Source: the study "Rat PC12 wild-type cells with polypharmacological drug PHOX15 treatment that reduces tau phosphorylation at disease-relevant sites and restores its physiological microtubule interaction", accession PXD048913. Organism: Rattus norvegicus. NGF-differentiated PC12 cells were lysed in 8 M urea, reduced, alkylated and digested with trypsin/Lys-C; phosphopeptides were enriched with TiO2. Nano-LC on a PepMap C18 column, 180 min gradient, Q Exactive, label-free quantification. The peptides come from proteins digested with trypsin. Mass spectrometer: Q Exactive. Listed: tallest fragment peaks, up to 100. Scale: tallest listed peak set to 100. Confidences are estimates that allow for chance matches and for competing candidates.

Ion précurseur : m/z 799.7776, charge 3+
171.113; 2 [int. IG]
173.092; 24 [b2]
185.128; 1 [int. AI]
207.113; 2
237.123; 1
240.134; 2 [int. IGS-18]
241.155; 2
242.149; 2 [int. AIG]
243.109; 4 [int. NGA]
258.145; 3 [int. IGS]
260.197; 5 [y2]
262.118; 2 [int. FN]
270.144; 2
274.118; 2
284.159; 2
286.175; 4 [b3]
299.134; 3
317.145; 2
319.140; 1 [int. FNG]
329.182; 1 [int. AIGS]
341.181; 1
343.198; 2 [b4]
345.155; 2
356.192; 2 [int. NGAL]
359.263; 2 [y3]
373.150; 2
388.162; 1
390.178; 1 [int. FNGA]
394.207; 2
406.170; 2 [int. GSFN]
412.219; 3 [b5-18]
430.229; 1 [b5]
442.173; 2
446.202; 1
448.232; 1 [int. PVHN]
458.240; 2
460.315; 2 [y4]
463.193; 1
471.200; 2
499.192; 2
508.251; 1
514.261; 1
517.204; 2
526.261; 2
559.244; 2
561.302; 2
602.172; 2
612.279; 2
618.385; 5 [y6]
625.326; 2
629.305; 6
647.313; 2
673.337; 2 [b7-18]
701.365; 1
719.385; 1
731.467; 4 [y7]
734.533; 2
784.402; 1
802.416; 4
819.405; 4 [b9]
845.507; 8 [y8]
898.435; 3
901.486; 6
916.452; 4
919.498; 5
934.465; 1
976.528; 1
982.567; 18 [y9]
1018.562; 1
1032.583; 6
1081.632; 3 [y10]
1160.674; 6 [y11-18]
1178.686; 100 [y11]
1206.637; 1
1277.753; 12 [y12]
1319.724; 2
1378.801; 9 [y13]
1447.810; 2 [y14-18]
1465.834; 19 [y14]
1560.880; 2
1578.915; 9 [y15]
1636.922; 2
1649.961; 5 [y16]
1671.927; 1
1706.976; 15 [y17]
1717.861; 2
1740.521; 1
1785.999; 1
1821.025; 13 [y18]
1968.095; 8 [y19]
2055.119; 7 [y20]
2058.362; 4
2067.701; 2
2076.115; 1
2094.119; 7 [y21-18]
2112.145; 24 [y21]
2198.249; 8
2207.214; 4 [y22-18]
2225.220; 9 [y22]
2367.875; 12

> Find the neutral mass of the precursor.
2396.311 Da, the result of (m/z minus 1.00728) times 3.

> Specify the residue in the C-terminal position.
K, that is, lysine.

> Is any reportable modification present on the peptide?
Nope.

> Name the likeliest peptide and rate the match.
TAIGSFNGALSTVPVHNLGTTVIK
Est. probability: 0.99

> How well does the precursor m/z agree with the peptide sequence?
A theoretical m/z of 799.7761 puts the error at +1.9 ppm.